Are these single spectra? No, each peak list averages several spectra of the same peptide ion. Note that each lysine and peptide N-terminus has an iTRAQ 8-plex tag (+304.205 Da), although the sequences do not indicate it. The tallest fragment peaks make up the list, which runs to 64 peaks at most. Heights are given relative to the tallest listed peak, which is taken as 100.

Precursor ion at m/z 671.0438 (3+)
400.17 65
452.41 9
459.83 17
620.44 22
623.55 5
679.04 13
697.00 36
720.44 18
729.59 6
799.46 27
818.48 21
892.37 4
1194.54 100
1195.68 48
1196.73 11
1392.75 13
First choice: QITTETDTPTPAK
Estimated confidence: fairly high
Also possible: none
Modified residues: only the fixed ones | Elemental formula: C73[13C]14H147N21[15N]2O30 | Theoretical neutral mass: 2010.1095 Da | From protein: Ferredoxin--NADP reductase, leaf isozyme 2, chloroplastic (LFNR2, Q8W493) | Species: Arabidopsis thaliana
Assigned peaks:
* 459.83 = y6^2
* 623.55 = y9-H2O^2
* 697.00 = b10^2
* 720.44 = y4
* 799.46 = y5-H2O
* 1194.54 = b8
* 1195.68 = b8 iso1
* 1392.75 = b10

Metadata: In terms of species, the sample is from Arabidopsis thaliana. Precursors were fragmented using CID. Expect fragment mass errors of up to 0.5 m/z.